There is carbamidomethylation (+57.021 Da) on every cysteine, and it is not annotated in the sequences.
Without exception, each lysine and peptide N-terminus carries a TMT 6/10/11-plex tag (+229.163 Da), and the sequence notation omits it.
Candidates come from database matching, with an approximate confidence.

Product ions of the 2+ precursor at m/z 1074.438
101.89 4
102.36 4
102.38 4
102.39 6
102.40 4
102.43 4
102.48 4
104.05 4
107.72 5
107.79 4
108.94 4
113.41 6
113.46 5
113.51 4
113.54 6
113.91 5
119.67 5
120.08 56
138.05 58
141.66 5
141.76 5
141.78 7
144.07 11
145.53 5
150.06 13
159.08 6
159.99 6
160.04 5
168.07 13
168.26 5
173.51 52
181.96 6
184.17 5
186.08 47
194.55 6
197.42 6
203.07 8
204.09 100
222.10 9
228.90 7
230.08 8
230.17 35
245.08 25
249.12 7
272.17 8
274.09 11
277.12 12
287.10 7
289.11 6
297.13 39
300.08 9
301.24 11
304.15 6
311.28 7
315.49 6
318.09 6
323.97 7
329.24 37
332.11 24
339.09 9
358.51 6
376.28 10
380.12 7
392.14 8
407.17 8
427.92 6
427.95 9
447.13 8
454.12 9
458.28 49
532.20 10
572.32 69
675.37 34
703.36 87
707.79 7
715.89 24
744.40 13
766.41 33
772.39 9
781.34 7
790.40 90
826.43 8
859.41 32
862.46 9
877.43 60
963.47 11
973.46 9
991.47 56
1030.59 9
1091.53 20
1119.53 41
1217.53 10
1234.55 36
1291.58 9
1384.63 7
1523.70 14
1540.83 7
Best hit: VENMSSNQDGNDSDEFM
Match confidence: firm, 99%
Next best: nothing close
Elemental formula: C82[13C]4H131N22[15N]O37S2 | Monoisotopic mass: 2146.8622 Da | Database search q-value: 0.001 | Organism: Homo sapiens | Neutral mass: 2146.861 Da | Stretches of unproven order: N11-E15
Peak identities:
- 104.05: Imm-M
- 120.08: Imm-F
- 150.06: y1
- 203.07: DS internal
- 230.08: ND internal
- 230.17: cleaved tag
- 245.08: DE internal
- 249.12: EF-CO internal
- 277.12: EF internal
- 287.10: DGN internal
- 289.11: SSN internal
- 297.13: y2
- 300.08: DSD-H2O internal
- 301.24: a1
- 318.09: DSD internal
- 329.24: b1
- 332.11: SDE internal
- 392.14: DEF internal
- 447.13: DSDE internal
- 458.28: b2
- 572.32: b3
- 675.37: a4
- 703.36: b4
- 772.39: b5-H2O
- 790.40: b5
- 859.41: b6-H2O
- 877.43: b6
- 963.47: a7
- 973.46: b7-H2O
- 991.47: b7
- 1091.53: a8
- 1119.53: b8
- 1217.53: b9-NH3
- 1234.55: b9
- 1291.58: b10

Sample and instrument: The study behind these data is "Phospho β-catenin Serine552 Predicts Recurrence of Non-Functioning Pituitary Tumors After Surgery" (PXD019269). The analysed material came from Homo sapiens. SDS lysis of frozen tumour tissue, pooling per subgroup, trypsin digestion, TMT 4-plex labelling, basic pH RP fractionation into 12 fractions, TiO2 phosphopeptide enrichment; nanoLC-MS/MS on Orbitrap Fusion/Velos, HCD, data-dependent. Experimental condition: material: pituitary tumour tissue; clinical group: non-functioning pituitary tumour; extract: TiO2 phosphopeptide enrichment; tmt channels: non-invasive/non-recurrent (126), invasive (127, 129), recurrent (130); fraction: bRPLC fraction 6. Digestion protease: trypsin. Ions fragmented via HCD.